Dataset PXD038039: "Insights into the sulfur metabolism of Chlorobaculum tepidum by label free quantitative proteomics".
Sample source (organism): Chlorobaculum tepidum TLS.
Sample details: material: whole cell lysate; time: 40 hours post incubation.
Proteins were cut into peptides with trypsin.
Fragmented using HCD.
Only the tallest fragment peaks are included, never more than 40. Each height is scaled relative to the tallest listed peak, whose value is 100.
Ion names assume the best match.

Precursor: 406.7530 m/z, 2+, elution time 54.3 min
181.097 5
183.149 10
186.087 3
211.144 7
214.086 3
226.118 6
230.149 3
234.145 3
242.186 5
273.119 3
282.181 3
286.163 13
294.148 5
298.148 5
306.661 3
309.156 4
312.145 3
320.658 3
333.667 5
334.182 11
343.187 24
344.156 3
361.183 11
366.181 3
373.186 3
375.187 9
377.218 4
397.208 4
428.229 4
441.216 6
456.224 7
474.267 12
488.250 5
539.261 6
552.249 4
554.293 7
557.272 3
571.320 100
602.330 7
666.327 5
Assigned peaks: y3 +ADR 361.18, y4 +L 474.27, y5 +P 571.32, y5++ 286.16, b2 +LK 242.19, y2-NH3 273.12, y3-NH3 344.16, y5-NH3 554.29, int PL-CO 183.15, int PL 211.14, int PLA 282.18, int PLAD 397.21
Ranked matches:
1) LKPLADR 85%
Chemical formula: C36H65N11O10; Monoisotopic mass: 811.4916 Da; Share of listed intensity explained: 54%; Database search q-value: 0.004; Protein match: Co-chaperonin GroES (groES, Q8KF03); Observed mass: 811.491 Da; Order not shown by the fragments: L1-K2, A5-R7